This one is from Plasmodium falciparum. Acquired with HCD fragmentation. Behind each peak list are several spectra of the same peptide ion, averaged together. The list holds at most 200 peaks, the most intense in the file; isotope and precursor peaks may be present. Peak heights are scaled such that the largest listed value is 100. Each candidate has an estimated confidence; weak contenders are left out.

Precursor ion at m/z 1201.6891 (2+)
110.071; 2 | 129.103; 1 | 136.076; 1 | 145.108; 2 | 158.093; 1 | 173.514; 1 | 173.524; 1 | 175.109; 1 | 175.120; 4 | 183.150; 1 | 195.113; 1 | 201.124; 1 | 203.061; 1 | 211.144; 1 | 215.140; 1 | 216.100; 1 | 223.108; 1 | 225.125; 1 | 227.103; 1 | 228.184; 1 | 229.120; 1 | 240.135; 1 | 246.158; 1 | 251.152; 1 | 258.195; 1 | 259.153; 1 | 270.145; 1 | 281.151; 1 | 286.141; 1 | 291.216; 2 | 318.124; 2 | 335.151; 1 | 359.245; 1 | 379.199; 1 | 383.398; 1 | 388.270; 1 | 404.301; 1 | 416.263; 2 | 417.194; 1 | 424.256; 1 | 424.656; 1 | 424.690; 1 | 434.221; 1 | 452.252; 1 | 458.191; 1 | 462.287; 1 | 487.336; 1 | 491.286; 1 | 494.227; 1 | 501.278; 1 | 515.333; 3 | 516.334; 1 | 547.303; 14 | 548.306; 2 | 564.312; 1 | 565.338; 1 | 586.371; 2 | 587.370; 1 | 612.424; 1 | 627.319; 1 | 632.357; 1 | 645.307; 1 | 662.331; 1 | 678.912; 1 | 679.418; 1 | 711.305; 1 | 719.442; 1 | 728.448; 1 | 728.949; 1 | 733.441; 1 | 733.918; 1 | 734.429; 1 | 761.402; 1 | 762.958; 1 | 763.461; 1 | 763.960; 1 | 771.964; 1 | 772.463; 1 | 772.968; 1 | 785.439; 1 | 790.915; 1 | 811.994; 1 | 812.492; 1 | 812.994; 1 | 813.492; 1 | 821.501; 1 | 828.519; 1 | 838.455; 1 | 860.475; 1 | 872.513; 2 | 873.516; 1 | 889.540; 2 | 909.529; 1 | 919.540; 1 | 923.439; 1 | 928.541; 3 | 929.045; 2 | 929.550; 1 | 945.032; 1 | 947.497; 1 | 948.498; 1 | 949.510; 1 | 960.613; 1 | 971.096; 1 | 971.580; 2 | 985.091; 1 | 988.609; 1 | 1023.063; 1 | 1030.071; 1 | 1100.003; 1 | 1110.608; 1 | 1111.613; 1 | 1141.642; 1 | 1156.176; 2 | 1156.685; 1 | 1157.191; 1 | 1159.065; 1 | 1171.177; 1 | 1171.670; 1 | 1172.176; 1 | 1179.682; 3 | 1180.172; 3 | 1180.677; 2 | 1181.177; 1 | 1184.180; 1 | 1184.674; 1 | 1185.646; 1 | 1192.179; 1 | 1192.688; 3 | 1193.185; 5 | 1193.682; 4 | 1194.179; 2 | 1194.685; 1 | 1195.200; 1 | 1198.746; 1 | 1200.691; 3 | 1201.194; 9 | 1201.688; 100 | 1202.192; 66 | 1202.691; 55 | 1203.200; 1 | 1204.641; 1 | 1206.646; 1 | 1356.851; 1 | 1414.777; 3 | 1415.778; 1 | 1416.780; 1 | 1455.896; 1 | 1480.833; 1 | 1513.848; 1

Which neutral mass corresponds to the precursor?
A neutral mass of 2401.364 Da follows from (m/z − 1.00728) × 2.

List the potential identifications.
(itraq4)-LTGVAFRVPIGTVSVVDLVC(cam)R
Assignment confidence: high, 99%
Could also be: none close

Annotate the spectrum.
mz,ion
175.12,y(1)+
335.15,y(2)+
434.22,y(3)+
547.30,y(4)+
662.33,y(5)+
761.40,y(6)+
860.48,y(7)+
947.50,y(8)+
1204.64,y(11)+
1414.78,y(13)+
1513.85,y(14)+
258.20,b(1)+
359.25,b(2)+
416.26,b(3)+
515.33,b(4)+
586.37,b(5)+
733.44,b(6)+
889.54,b(7)+
988.61,b(8)+
1198.75,b(10)+
678.91,b(12)++
1455.90,b(13)+
728.45,b(13)++
771.96,b(14)++
821.50,b(15)++
928.54,b(17)++
985.09,b(18)++
158.09,y(1)-NH3+
318.12,y(2)-NH3+
417.19,y(3)-NH3+
645.31,y(5)-NH3+
872.51,b(7)-NH3+
971.58,b(8)-NH3+
719.44,b(13)-H2O++
762.96,b(14)-H2O++
812.49,b(15)-H2O++
919.54,b(17)-H2O++
388.27,a(3)+
487.34,a(4)+
960.61,a(8)+
1192.69,parent-H2O++
1193.19,parent-NH3++
1201.69,parent++
183.15,int PI-CO
201.12,int TV
211.14,int PI
229.12,int DL
145.11,tag ion
516.33,b(4)+ M+1
548.31,y(4)+ M+1
587.37,b(5)+ M+1
679.42,b(12)++ M+1
728.95,b(13)++ M+1
763.46,b(14)-H2O++ M+1
763.96,b(14)-H2O++ M+2
772.46,b(14)++ M+1
772.97,b(14)++ M+2
812.99,b(15)-H2O++ M+1
813.49,b(15)-H2O++ M+2
873.52,b(7)-NH3+ M+1
929.05,b(17)++ M+1
929.55,b(17)++ M+2
948.50,y(8)+ M+1
949.51,y(8)+ M+2
1193.68,parent-NH3++ M+1
1194.18,parent-NH3++ M+2
1194.69,parent-NH3++ M+3
1202.19,parent++ M+1
1202.69,parent++ M+2
1203.20,parent++ M+3
1415.78,y(13)+ M+1
1416.78,y(13)+ M+2

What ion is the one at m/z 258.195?
The ion b(1)+ accounts for m/z 258.195: the first residue (L), charge 1+.

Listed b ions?
b1, b2, b3, b4, b5, b6, b7, b8, b10, b12, b13, b14, b15, b17 and b18.